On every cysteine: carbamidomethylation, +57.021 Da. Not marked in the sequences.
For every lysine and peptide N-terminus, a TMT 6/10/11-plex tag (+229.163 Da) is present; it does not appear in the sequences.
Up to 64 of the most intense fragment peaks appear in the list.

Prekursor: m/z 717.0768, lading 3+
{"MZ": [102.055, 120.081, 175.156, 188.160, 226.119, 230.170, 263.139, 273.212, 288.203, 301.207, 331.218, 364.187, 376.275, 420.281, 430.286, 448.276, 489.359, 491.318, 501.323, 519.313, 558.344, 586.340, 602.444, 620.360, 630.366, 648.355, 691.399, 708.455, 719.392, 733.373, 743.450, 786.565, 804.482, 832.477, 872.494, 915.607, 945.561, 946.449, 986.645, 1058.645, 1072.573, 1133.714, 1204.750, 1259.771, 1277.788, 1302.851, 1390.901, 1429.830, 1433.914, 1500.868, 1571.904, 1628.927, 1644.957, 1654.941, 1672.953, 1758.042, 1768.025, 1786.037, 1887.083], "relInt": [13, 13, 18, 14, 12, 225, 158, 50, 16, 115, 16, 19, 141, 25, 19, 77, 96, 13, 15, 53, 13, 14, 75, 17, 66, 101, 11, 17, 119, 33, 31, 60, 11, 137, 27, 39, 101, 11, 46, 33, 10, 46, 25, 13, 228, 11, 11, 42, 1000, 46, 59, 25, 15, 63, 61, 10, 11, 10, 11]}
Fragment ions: y2 +PF = 263.139, y3 +T = 364.187, b1 +T = 331.218, b2 +V = 430.286, b3 +A = 501.323, b4 +E = 630.366, b5 +L = 743.450, b6 +E = 872.494, b8 +AE = 1072.573, b9 +K = 1429.830, b10 +A = 1500.868, b11 +A = 1571.904, b12 +T = 1672.953, b13 +I = 1786.037, b14 +T = 1887.083, b12-H2O = 1654.941, b13-H2O = 1768.025, a12 = 1644.957, a13 = 1758.042, Imm-E = 102.055, Imm-F = 120.081, tag ion = 230.170
First choice: TVAELEAEKAATITPF, 0.99
PTMs: only the fixed ones
Chemical formula: C92[13C]8H163N19[15N]2O30
Intensity explained: 25%
From protein: NAD(P) transhydrogenase, mitochondrial (NNT, Q13423)
Taxon: Homo sapiens
Measured neutral mass: 2148.209 Da
Peptide ends: one end was not made by the enzyme

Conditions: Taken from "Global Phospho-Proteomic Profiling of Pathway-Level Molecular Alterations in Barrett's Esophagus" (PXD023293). The sample was taken from Homo sapiens. The sample: material: esophageal biopsy; multiplexed: Barrett's esophagus, paired adjacent normal and non-Barrett's control biopsies. Enzyme: trypsin. Spectra were acquired on Q Exactive HF-X. Note that fragments of known charge are reported as if singly charged.